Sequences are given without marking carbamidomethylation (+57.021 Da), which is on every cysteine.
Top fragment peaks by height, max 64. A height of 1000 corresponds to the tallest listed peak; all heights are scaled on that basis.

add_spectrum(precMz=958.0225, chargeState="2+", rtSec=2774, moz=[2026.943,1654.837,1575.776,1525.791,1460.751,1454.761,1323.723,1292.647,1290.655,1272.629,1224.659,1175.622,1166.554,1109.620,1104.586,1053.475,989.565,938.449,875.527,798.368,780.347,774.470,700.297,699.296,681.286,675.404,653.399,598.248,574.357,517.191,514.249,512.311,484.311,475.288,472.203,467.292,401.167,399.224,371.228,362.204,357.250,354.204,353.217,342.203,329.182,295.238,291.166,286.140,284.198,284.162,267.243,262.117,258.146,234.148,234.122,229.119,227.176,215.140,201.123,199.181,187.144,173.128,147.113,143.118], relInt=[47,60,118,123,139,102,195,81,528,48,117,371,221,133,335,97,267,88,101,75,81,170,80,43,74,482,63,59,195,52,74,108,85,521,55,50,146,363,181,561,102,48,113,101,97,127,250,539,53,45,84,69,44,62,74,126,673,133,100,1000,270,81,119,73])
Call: IILDGLDADNTVTVIAGSK [high, 99%]
Modified residues: none
Elemental formula: C83H143N21O30
Precursor mass error: -0.3 ppm
Matched intensity: 70%
Bonds covered: 17 of 18
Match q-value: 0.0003
Source protein: Myosin-binding protein C, slow-type (Mybpc1, A0A571BEN1)
Species: Mus musculus
Order taken from the database: none
Fragment matches: [(147.113, "y1"), (173.128, "internal-TV-CO"), (199.181, "a2"), (201.123, "internal-TV"), (227.176, "b2"), (229.119, "internal-LD"), (234.148, "y2"), (284.198, "internal-VIA"), (286.140, "internal-LDG"), (291.166, "y3"), (329.182, "internal-IAGS"), (342.203, "internal-ILD"), (362.204, "y4"), (399.224, "internal-ILDG"), (401.167, "internal-DGLD"), (475.288, "y5"), (484.311, "a5"), (512.311, "b5"), (574.357, "y6"), (675.404, "y7"), (774.470, "y8"), (875.527, "y9"), (989.565, "y10"), (1104.586, "y11"), (1175.622, "y12"), (1272.629, "y13-H2O"), (1290.655, "y13"), (1460.751, "y15"), (1575.776, "y16")]

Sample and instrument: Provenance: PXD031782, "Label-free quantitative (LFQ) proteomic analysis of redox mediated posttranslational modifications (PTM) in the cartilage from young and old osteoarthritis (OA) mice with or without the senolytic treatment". Sample species: Mus musculus. Experimental condition: strain: C57BL/6; material: knee joint cartilage; health: osteoarthritis (anterior cruciate ligament transection). The proteins underwent trypsin digestion. The spectra were recorded on Q Exactive HF.